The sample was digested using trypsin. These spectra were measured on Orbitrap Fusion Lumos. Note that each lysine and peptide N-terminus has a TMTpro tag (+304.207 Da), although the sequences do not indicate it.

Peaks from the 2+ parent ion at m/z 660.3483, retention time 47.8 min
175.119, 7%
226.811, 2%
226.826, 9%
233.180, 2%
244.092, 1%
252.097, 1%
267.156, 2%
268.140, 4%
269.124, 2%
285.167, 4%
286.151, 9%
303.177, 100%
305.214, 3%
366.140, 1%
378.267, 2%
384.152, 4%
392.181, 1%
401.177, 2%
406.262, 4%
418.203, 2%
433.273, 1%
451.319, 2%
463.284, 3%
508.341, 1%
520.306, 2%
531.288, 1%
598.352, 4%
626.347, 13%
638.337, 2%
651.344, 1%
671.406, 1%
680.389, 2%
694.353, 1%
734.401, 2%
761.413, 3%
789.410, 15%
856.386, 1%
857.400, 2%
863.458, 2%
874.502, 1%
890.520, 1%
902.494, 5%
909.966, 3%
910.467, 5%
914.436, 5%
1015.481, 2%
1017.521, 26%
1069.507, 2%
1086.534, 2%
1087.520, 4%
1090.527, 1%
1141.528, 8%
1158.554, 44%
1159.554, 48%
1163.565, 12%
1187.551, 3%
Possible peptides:
* TGYYLDQR (99%)
Elemental formula: C53[13C]7H91N13[15N]2O18 | Monoisotopic mass: 1318.6842 Da | Cleavages seen: 7 of 7 | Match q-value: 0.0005 | Observed mass: 1318.682 Da
Fragment assignments: y1 175.119, int. DQ 244.092, y2-H2O 285.167, y2-NH3 286.151, y2 303.177, whole tag 305.214, a1 378.267, int. GYY 384.152, int. YLD 392.181, y3-NH3 401.177, b1 406.262, y3 418.203, b2 463.284, y4 531.288, a3 598.352, b3 626.347, prec-H2O²⁺ 651.344, y5 694.353, a4 761.413, b4 789.410, a5 874.502, b5 902.494, y7 914.436, b6 1017.521